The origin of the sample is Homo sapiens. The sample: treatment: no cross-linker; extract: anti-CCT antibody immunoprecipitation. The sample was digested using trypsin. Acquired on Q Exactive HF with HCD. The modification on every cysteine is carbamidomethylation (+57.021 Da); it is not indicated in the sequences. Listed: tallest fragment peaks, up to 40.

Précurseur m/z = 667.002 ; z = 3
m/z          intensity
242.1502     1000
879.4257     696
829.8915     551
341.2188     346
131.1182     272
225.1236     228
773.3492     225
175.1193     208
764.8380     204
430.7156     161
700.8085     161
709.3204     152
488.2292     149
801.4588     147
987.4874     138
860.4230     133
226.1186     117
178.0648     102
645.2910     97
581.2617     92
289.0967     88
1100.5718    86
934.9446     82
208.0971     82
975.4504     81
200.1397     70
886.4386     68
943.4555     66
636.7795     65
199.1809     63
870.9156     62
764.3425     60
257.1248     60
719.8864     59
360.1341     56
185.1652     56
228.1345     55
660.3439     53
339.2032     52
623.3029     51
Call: IQVLQQQADDAEERAER
Estimated confidence: 0.99
Elemental formula: C81H135N27O32
Calculated mass: 1997.9766 Da
Explained intensity: 78%
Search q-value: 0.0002
Precursor neutral mass: 1997.984 Da
Order not shown by the fragments: A8-D9, A11-E12, E13-E16
Marked peaks:
175.1193  y1
660.3439  y5
860.4230  y7
430.7156  y7++
975.4504  y8
488.2292  y8++
581.2617  y10++
645.2910  y11++
709.3204  y12++
773.3492  y13++
829.8915  y14++
879.4257  y15++
943.4555  y16++
242.1502  b2
341.2188  b3
636.7795  y11-NH3++
700.8085  y12-NH3++
764.3425  y13-H2O++
764.8380  y13-NH3++
870.9156  y15-NH3++
934.9446  y16-NH3++
225.1236  b2-NH3
200.1397  internal QV-CO
228.1345  internal QV
257.1248  internal QQ